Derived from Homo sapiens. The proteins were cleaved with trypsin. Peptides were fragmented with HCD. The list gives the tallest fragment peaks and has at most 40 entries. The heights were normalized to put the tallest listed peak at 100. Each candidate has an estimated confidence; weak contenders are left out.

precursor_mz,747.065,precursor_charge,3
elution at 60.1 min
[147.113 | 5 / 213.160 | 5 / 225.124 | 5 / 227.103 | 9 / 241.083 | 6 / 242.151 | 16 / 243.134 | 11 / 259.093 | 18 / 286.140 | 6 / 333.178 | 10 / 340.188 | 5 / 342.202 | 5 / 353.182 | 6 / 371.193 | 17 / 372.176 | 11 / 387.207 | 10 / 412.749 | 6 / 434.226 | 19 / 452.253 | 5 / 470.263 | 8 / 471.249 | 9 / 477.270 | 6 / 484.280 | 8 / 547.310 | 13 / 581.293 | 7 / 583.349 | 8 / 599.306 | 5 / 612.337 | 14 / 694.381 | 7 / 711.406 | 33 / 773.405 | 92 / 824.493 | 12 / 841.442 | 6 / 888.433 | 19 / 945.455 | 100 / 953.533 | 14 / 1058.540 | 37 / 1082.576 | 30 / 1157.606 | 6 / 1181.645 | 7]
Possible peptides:
1. LQELQVLEEVLGDPELTGEK, probability 0.99
PTMs: none; Elemental formula: C98H163N23O36; Calculated mass: 2238.1631 Da; Intensity explained: 93%; Cleavages seen: 16 of 19; Source protein: Connector enhancer of kinase suppressor of ras 1 (CNKSR1, Q969H4); Residues: 634-653; Organism: Homo sapiens; Neutral mass: 2238.173 Da; Residues the ladder does not order: L1-Q2, P14-E15, G18-E19
Identified fragments: y1 at 147.113; internal VL at 213.160; b2-NH3 at 225.124; internal PE at 227.103; internal EE-H2O at 241.083; b2 at 242.151; internal EL at 243.134; internal EE at 259.093; internal LGD at 286.140; y3 at 333.178; internal PEL at 340.188; internal VLE at 342.202; b3-H2O at 353.182; b3 at 371.193; internal LEE at 372.176; y7²⁺ at 387.207; y4 at 434.226; internal ELQV at 470.263; internal VLEE at 471.249; b4 at 484.280; y5 at 547.310; b5 at 612.337; b6-NH3 at 694.381; b6 at 711.406; y7 at 773.405; b7 at 824.493; y8 at 888.433; y9 at 945.455; b8 at 953.533; y10 at 1058.540; b9 at 1082.576; y11 at 1157.606; b10 at 1181.645